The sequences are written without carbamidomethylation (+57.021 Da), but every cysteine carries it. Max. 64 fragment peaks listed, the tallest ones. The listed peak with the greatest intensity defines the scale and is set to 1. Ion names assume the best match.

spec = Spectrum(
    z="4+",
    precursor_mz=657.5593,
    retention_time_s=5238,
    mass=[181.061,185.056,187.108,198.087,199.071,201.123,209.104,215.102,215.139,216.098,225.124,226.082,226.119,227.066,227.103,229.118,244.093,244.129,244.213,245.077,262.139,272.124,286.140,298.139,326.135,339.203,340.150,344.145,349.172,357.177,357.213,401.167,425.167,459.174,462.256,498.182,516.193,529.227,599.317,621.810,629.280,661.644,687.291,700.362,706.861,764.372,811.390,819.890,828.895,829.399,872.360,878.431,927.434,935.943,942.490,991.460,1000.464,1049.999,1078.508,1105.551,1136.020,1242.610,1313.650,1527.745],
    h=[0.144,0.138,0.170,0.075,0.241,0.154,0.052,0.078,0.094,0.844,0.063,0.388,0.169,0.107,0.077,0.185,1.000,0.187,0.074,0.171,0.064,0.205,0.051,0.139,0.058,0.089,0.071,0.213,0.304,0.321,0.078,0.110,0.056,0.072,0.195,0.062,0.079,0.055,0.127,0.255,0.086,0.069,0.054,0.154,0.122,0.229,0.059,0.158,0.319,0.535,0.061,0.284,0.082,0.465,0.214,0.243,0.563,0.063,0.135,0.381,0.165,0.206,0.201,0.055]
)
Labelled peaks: 187.108 -> int DV-28, 201.123 -> int LS, 209.104 -> int AH, 215.102 -> int DV, 216.098 -> a2, 226.082 -> b2-18, 227.066 -> b2-17, 229.118 -> int LN[Deamidated], 244.093 -> b2, 244.129 -> y2-18, 245.077 -> int ED, 262.139 -> y2, 272.124 -> int N[Deamidated]GV, 286.140 -> int LN[Deamidated]G, 326.135 -> int VED-18, 340.150 -> b3-17, 344.145 -> int VED, 349.172 -> y3, 357.177 -> b3, 401.167 -> int N[Deamidated]GVE, 459.174 -> int DVED, 462.256 -> y4, 529.227 -> b5, 599.317 -> y5, 621.810 -> y10^2, 700.362 -> y6, 706.861 -> y12^2, 764.372 -> y13^2, 811.390 -> y7-18, 819.890 -> y14-18^2, 828.895 -> y14^2, 829.399 -> y7, 872.360 -> b8, 878.431 -> y15^2, 927.434 -> y16-17^2, 935.943 -> y16^2, 942.490 -> y8, 991.460 -> y17-18^2, 1000.464 -> y17^2, 1049.999 -> y18^2, 1078.508 -> y19^2, 1105.551 -> y9, 1136.020 -> y20^2, 1242.610 -> y10, 1313.650 -> y11, 1527.745 -> y13
Interpretation: NELN[Deamidated]GVEDVEDVAHYIETHLSDK
Estimated confidence: 98%
Molecular formula: C112H171N29O44
Calculated mass: 2626.2035 Da
Precursor mass error: +1.8 ppm
Intensity explained: 85%
Bonds covered: 20 of 22
Source protein: Hydroxylamine reductase, putative (EHI_004600, A0A8U0WP49)
Location: 105-127
Precursor neutral mass: 2626.208 Da

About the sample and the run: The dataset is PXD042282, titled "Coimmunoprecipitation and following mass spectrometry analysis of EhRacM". The biological source of the sample is Entamoeba histolytica HM-1:IMSS. The sample: strain: HM-1:IMSS; material: trophozoites; genotype: empty vector (pEhEx-HA mock); treatment: DSP crosslinking; medium: BIS medium; extract: anti-HA co-immunoprecipitation eluate. Proteins were cut into peptides with trypsin. Acquisition instrument: Orbitrap Fusion Lumos.